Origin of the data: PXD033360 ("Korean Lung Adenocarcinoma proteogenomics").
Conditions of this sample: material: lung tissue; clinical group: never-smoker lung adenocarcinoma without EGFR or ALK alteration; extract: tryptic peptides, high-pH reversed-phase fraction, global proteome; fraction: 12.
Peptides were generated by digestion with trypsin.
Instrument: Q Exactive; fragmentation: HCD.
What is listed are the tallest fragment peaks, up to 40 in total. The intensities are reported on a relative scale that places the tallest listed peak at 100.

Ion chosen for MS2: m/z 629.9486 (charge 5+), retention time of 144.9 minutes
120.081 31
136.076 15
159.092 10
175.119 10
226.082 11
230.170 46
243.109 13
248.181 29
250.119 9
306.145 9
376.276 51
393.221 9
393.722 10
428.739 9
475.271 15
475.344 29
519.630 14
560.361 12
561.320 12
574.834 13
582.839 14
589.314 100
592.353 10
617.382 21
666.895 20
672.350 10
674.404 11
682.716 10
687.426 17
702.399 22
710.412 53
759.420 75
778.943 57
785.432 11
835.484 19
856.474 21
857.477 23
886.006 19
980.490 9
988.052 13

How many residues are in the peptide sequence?
Residues: 26.

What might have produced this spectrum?
[+229.1629]-GSTNLGVNQAGFTLHSAIYAARPDVK[+229.1629]
Estimated confidence: 99%

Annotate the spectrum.
y1 (376.28), y2 (475.34), y4 (687.43), y8++ (574.83), y10++ (666.90), y11++ (710.41), y12++ (778.94), y12+++ (519.63), y13++ (835.48), y14++ (886.01), y16++ (988.05), y17+++ (682.72), b3 (475.27), b4 (589.31), b5 (702.40), b6 (759.42), a4 (561.32), a5 (674.40), NQ internal (243.11), GFT internal (306.15), imm. F (120.08), imm. Y (136.08), whole tag (230.17)
Probable second peptide in the scan: [+229.1629]-EAGAGGLAIAVEGPSK[+229.1629], 3+, precursor 629.03. Ions: y3 (560.36), y4 (617.38), b6 (672.35), b7 (785.43), b8 (856.47)